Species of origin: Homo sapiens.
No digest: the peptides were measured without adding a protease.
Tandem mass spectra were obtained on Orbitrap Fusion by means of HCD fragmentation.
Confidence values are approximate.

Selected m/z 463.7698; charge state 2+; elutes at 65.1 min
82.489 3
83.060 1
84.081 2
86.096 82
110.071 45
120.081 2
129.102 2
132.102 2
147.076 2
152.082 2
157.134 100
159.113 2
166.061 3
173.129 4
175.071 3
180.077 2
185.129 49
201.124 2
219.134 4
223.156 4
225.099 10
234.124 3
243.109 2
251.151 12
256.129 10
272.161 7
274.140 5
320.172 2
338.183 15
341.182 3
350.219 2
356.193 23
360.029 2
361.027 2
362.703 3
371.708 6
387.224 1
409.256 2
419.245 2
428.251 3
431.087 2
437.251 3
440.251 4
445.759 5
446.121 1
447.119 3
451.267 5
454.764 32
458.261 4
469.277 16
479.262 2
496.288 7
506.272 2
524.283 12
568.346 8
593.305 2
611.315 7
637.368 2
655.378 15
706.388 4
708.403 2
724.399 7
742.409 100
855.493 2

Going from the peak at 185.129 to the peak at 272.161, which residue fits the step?
Observed 87.032, residue mass 87.032, matched to serine (S).

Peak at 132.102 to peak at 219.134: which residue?
Between the peaks lies a gap of 87.032, matching serine (S), for which the residue mass is 87.032.

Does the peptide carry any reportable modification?
No modification to report.

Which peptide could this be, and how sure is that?
1) ALSSVLHSI 0.99

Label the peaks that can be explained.
ion	m/z
y7	742.409
a2	157.134
Imm-L/I	86.096
b2	185.129
Imm-H	110.071
precursor-H2O++	454.764
y3	356.193
y4	469.277
y3-H2O	338.183
y6	655.378
internal LH	251.151
internal SSV-H2O	256.129
internal HS	225.099
y5	568.346
y7-H2O	724.399
b3	272.161
y7++	371.708
internal SSV	274.140
y4-H2O	451.267
internal LH-CO	223.156
y2	219.134
b5	458.261
b5-H2O	440.251
internal SS	175.071
y8++	428.251
y7-H2O++	362.703
internal SVLH	437.251
b4-H2O	341.182
internal VLH	350.219
y2-H2O	201.124
internal SS-CO	147.076
y6-H2O	637.368
y8	855.493
y1	132.102
b7	708.403
y8-H2O++	419.245
internal LSSV	387.224

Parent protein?
FYVE, RhoGEF and PH domain-containing protein 6 (FGD6, Q6ZV73), residues 1303 to 1311.

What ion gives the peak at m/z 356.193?
You are looking at y3 at m/z 356.193, which corresponds to the last 3 residues (HSI), charge 1+.

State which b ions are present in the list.
b2, b3, b5 and b7.